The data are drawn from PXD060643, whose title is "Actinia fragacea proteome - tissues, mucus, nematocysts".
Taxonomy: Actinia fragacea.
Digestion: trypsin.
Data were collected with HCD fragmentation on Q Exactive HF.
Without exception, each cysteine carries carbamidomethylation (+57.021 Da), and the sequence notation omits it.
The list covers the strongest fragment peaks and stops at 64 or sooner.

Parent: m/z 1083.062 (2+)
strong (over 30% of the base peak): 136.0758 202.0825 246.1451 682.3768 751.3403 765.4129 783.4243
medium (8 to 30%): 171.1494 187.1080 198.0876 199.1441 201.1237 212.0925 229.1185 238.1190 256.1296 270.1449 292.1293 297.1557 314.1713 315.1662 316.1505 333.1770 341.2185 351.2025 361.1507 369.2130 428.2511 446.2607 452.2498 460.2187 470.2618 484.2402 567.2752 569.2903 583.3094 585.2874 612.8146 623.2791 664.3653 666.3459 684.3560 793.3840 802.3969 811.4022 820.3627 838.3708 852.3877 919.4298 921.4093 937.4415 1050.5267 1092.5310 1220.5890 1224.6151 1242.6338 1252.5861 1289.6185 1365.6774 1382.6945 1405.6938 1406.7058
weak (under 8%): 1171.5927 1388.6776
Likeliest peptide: IVDPGTLSPFGSAYQSVLSNI
Estimated probability: 0.90
PTMs: none
Calculated monoisotopic mass: 2164.1052 Da
Source protein: Uncharacterized protein LOC116294985 (LOC116294985, A0A6P8I0Y9)
Location: 196-216
Cleavage: one end was not made by the enzyme
Fragment ions: 246.1451 y2 +NI, 333.1770 y3 +S, 446.2607 y4 +L, 1382.6945 y13, 583.3094 b6, 783.4243 b8 +LS, 1171.5927 b12, 1242.6338 b13 +A, 1405.6938 b14 +Y, 229.1185 y2-NH3, 315.1662 y3-H2O, 316.1505 y3-NH3, 428.2511 y4-H2O, 1365.6774 y13-NH3, 765.4129 b8-H2O, 1224.6151 b13-H2O, 238.1190 internal PGT-H2O, 256.1296 internal PGT, 292.1293 internal FGS, 369.2130 internal PGTL, 460.2187 internal PFGSA, 623.2791 internal PFGSAY, 136.0758 imm Y, 1406.7058 b14 iso1